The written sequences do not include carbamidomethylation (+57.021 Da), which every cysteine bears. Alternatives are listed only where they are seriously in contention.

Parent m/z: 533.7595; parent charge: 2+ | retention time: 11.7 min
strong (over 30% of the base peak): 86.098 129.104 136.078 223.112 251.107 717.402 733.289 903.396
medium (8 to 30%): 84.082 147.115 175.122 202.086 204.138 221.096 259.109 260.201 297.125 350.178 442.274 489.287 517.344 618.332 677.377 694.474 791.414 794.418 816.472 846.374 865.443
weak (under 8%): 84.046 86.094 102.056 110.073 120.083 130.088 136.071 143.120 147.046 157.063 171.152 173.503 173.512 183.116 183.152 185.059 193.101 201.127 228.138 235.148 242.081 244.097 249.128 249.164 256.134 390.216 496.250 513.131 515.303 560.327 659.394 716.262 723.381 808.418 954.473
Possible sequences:
  SNGMCGSIIK, almost certain
Modified residues: only the fixed ones
Elemental formula: C42H75N13O15S2
Intensity explained: 27%
Bond coverage: 6 of 9
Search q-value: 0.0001
Protein: Glutamate--tRNA ligase, cytoplasmic (GUS1, P46655)
Interpreted peaks: K-NH3 immonium (84.082) | L/I immonium (86.098) | y1-H2O (129.104) | y1-NH3 (130.088) | y1 (147.115) | b2-NH3 (185.059) | b2 (202.086) | b3-NH3 (242.081) | b3 (259.109) | y2 (260.201) | y5 (517.344) | y6 (677.377) | y7 (808.418) | y8 (865.443)

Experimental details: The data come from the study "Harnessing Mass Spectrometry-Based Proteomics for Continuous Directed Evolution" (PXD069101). Organism(s): Saccharomyces cerevisiae. Sample details: method: nano C18 LC, Orbitrap Fusion DDA, label-free. Protein cleavage by trypsin. Dissociation method: HCD.